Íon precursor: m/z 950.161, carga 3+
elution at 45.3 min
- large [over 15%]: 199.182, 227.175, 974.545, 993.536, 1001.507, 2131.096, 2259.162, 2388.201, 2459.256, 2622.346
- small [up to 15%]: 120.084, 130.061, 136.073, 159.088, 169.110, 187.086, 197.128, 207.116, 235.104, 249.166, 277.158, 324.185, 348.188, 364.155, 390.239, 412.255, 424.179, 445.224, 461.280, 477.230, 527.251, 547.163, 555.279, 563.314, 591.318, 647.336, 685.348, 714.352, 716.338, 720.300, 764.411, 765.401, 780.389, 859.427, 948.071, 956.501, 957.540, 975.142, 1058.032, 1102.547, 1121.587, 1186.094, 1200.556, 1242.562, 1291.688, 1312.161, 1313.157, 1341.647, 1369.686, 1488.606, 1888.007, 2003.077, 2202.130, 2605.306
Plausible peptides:
#1 LIYAEGAENGLDFTIVRPFNWIGPR [0.90]
Theoretical neutral mass: 2847.4708 Da; Matched intensity: 50%; Cleavages seen: 7 of 24; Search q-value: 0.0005; Protein's organism: Cucumis melo; Observed mass: 2847.461 Da; Order not fixed by the main ion series: E8-N9, G10-R25
Peak assignments:
1888.007  y16
2131.096  y18
2202.130  y19
2259.162  y20
2388.201  y21
2459.256  y22
2622.346  y23
227.175  b2
390.239  b3
461.280  b4
647.336  b6
1121.587  y20-NH3++
1186.094  y21-NH3++
2605.306  y23-NH3
1102.547  b20-NH3++
199.182  a2
348.188  int(IYA)
477.230  int(IYAE)

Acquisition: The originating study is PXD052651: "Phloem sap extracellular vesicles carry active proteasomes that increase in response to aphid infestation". Organism: Cucumis melo var. momordica. Proteins were digested with trypsin. Note that the instrument was TripleTOF 5600.